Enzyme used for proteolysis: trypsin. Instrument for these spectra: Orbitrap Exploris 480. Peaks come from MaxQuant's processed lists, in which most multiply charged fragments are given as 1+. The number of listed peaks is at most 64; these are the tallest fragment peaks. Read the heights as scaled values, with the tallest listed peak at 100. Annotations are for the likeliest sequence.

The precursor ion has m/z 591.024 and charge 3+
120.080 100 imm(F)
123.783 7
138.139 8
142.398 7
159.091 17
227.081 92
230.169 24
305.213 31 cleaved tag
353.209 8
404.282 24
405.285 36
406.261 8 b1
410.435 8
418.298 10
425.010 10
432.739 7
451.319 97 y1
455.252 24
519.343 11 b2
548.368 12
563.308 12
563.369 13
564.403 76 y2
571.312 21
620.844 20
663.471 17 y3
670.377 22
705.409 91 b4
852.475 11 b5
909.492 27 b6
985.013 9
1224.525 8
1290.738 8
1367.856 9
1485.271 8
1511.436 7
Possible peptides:
1. (+304.21)-TLADFGAQVIK(+304.21) 0.99
Modified residues: a TMTpro tag on the N-terminus and a TMTpro tag on K11
Monoisotopic mass: 1770.0537 Da
Backbone bonds with an ion: 8 of 10
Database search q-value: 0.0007
Residues the ladder does not order: A3-D4, A7-Q8